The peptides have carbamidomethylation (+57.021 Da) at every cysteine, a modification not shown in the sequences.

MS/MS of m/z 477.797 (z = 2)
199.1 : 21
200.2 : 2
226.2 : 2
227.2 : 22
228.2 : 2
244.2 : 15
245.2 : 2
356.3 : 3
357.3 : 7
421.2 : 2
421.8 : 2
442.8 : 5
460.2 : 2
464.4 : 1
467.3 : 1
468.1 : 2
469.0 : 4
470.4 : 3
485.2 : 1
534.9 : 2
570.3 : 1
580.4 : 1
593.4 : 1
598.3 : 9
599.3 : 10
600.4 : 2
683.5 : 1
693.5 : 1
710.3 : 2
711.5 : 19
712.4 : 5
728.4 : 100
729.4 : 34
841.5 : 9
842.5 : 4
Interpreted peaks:
244.2  y2
357.3  y3
470.4  y4
599.3  y5
728.4  y6
841.5  y7
421.2  y7^2
227.2  b2
485.2  b4
598.3  b5
711.5  b6
226.2  y2-H2O
467.3  b4-H2O
693.5  b6-H2O
199.1  a2
469.0  precursor-H2O^2
600.4  y5 13C
712.4  b6 13C
729.4  y6 13C
842.5  y7 13C
Rank 1: ILEELIPK
Match probability: 0.99
Mods: none
Formula: C45H79N9O13
Theoretical neutral mass: 953.5797 Da
Explained intensity: 90%
Bonds covered: 6 of 7
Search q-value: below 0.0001

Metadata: Material from Magallana gigas was analysed. Experimental condition: material: gill mitochondria; extract: phosphoprotein-enriched mitochondrial proteins. Proteolysis: trypsin. Fragments were measured at unit resolution, so match them within 0.5 m/z.